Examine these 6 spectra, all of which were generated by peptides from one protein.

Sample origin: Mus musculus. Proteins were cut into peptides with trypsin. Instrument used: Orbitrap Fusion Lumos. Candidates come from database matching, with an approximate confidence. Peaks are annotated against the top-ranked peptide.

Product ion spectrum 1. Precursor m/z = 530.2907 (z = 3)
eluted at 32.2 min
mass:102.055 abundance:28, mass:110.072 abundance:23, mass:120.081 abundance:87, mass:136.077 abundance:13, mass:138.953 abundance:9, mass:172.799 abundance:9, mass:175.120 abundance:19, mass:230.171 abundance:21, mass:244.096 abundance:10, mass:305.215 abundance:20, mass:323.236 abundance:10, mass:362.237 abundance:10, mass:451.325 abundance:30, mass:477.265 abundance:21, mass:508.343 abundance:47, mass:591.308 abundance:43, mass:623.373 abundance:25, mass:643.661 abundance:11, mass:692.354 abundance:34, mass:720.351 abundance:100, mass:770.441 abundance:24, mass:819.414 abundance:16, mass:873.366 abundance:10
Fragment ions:
451.325,y1 +K(tmtpro)
508.343,y2 +G
623.373,y3 +D
770.441,y4 +F
362.237,b1 +(tmtpro)-G
477.265,b2 +D
591.308,b3 +N
720.351,b4 +E
819.414,b5 +V
692.354,a4
244.096,internal NE
102.055,imm. E
120.081,imm. F
305.215,whole tag
Peptide: (tmtpro)-GDNEVFDGK(tmtpro)
Probability correct: 99%
Alternative assignments: n/a

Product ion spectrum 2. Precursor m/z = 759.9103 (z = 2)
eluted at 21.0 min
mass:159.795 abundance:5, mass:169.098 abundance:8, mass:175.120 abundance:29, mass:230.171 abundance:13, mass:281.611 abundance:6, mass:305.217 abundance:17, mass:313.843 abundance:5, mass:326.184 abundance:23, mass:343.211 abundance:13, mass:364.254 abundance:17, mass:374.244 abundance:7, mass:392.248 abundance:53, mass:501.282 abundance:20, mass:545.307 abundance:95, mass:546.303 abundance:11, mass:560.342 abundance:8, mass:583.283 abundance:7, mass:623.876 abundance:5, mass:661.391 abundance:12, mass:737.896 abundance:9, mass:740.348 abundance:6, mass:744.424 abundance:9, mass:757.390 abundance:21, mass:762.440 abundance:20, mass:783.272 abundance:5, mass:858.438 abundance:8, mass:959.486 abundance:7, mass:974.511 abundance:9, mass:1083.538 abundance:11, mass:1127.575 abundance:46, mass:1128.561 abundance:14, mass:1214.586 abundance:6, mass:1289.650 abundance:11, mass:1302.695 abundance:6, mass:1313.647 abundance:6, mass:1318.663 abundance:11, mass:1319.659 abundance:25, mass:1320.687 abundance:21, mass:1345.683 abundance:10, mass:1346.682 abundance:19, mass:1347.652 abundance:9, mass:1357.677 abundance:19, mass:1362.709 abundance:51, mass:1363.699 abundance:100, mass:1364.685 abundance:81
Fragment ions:
175.120,y1 +R
343.211,y3 +PA
545.307,y5 +TT
757.390,y7 +PD
858.438,y8 +T
959.486,y9 +T
1127.575,y11 +PA
392.248,b1 +(tmtpro)-S
560.342,b3 +PA
661.391,b4 +T
762.440,b5 +T
974.511,b7 +PD
326.184,y3-NH3
744.424,b5-H2O
364.254,a1
169.098,internal PA
305.217,whole tag
Peptide: (tmtpro)-SPATTPDTTPAR
Probability correct: 99%
Alternative assignments: n/a

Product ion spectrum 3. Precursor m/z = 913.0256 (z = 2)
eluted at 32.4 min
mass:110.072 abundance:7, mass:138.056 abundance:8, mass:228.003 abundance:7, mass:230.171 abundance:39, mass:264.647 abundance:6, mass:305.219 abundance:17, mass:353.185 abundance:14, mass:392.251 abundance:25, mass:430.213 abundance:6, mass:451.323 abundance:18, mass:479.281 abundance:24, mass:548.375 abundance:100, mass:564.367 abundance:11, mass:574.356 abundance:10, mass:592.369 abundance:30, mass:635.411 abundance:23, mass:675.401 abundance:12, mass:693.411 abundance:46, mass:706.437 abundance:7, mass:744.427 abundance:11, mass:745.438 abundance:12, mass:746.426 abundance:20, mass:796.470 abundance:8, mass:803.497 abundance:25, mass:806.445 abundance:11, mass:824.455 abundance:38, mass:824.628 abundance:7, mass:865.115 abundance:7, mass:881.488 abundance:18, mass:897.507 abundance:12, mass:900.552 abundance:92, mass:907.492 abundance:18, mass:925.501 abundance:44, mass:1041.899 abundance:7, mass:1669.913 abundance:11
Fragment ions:
451.323,y1 +K(tmtpro)
548.375,y2 +P
635.411,y3 +S
706.437,y4 +A
803.497,y5 +P
900.552,y6 +P
392.251,b1 +(tmtpro)-S
479.281,b2 +S
592.369,b3 +I
693.411,b4 +T
824.455,b5 +M
925.501,b6 +T
574.356,b3-H2O
675.401,b4-H2O
806.445,b5-H2O
907.492,b6-H2O
564.367,a3
897.507,a6
353.185,internal PPAS
305.219,whole tag
Peptide: (tmtpro)-SSITMTPPASPK(tmtpro)
Probability correct: 99%
Alternative assignments: n/a

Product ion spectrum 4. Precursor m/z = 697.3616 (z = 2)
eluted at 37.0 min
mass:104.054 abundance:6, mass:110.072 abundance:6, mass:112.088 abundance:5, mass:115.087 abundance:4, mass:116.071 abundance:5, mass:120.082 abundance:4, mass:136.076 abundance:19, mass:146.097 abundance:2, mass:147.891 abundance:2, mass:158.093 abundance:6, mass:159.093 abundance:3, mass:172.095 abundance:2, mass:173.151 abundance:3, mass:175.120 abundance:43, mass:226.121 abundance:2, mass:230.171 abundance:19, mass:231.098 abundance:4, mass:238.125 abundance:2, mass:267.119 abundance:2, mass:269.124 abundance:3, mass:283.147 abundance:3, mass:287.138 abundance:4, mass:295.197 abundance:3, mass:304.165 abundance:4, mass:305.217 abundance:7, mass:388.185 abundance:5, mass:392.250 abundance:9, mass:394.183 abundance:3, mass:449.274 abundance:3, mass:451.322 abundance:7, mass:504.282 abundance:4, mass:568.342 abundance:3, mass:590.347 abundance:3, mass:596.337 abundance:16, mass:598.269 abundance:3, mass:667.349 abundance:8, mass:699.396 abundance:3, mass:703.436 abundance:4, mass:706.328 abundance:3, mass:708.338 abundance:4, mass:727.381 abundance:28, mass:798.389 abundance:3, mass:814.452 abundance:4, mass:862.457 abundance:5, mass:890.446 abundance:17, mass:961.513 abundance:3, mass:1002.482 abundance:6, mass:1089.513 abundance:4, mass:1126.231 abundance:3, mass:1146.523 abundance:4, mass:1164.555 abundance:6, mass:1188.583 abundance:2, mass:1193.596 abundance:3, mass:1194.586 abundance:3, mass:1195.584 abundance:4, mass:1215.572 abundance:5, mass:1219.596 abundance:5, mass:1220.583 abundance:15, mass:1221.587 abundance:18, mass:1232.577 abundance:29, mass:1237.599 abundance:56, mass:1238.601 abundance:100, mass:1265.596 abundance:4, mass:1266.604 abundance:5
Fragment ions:
175.120,y1 +R
304.165,y2 +E
504.282,y4 +VT
667.349,y5 +Y
798.389,y6 +M
1002.482,y8 +GF
392.250,b1 +(tmtpro)-S
449.274,b2 +G
596.337,b3 +F
727.381,b4 +M
890.446,b5 +Y
1219.596,b8 +VTE
158.093,y1-NH3
287.138,y2-NH3
388.185,y3-NH3
568.342,a3
862.457,a5
394.183,internal MYV
104.054,imm. M
112.088,imm. R-NH3
120.082,imm. F
136.076,imm. Y
305.217,whole tag
Peptide: (tmtpro)-SGFMYVTER
Probability correct: 99%
Alternative assignments: n/a

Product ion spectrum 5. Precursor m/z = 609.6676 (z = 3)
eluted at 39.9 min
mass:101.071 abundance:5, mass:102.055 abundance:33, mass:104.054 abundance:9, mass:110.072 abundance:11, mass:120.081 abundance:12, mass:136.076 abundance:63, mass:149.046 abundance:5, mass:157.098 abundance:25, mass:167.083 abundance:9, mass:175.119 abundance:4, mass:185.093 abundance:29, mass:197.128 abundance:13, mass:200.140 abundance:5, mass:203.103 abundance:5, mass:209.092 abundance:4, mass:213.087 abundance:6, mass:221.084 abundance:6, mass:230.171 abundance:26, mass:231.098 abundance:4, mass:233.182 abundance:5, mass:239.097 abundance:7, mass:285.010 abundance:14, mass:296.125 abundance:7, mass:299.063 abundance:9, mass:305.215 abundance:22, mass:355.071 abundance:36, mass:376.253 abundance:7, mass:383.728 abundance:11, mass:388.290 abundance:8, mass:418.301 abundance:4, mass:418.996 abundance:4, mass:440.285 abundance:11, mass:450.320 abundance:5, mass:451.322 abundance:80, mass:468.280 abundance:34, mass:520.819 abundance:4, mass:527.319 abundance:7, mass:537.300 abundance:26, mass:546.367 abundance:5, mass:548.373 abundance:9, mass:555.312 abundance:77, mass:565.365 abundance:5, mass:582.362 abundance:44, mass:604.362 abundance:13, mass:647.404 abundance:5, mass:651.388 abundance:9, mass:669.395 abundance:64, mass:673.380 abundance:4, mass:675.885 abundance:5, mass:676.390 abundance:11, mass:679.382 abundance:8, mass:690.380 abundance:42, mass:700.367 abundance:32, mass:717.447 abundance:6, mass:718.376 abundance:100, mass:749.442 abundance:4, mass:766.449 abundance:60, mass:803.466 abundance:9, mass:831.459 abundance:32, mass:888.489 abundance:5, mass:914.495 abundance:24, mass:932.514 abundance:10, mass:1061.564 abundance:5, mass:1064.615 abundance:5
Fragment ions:
451.322,y1 +K(tmtpro)
582.362,y2 +M
669.395,y3 +S
766.449,y4 +P
383.728,y4++
468.280,b1 +(tmtpro)-Y
555.312,b2 +S
718.376,b3 +Y
831.459,b4 +L
932.514,b5 +T
651.388,y3-H2O
537.300,b2-H2O
700.367,b3-H2O
914.495,b5-H2O
440.285,a1
527.319,a2
690.380,a3
803.466,a4
157.098,internal PS-CO
167.083,internal PS-H2O
185.093,internal PS
203.103,internal TE-CO
213.087,internal TE-H2O
231.098,internal TE
102.055,imm. E
104.054,imm. M
136.076,imm. Y
305.215,whole tag
Peptide: (tmtpro)-YSYLTEPSMK(tmtpro)
Probability correct: 99%
Alternative assignments: n/a

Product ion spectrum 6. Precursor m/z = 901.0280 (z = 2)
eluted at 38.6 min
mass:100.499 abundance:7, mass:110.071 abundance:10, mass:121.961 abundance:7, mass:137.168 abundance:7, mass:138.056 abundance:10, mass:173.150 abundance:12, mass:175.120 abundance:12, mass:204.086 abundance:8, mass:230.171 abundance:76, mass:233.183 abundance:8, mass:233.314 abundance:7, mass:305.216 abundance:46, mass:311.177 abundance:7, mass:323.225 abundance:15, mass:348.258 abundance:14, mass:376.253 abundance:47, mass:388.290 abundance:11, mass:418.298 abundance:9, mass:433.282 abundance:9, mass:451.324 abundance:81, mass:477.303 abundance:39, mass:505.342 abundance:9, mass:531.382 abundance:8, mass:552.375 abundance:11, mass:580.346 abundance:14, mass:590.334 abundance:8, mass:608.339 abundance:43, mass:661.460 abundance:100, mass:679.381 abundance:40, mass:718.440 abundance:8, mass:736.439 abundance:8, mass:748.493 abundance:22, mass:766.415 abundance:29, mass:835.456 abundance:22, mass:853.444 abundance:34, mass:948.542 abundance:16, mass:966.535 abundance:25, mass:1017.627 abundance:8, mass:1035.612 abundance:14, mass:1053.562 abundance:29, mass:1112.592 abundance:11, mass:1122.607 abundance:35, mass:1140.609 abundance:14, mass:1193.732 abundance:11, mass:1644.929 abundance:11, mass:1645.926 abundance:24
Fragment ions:
451.324,y1 +K(tmtpro)
661.460,y3 +PL
748.493,y4 +S
376.253,b1 +(tmtpro)-A
477.303,b2 +T
608.339,b3 +M
679.381,b4 +A
766.415,b5 +S
853.444,b6 +S
966.535,b7 +L
1053.562,b8 +S
1140.609,b9 +S
1017.627,y7-H2O
590.334,b3-H2O
348.258,a1
580.346,a3
305.216,whole tag
Peptide: (tmtpro)-ATMASSLSSPLK(tmtpro)
Probability correct: 99%
Alternative assignments: n/a

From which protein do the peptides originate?
480-kDa ankyrinG (Ank3, W6PPR4).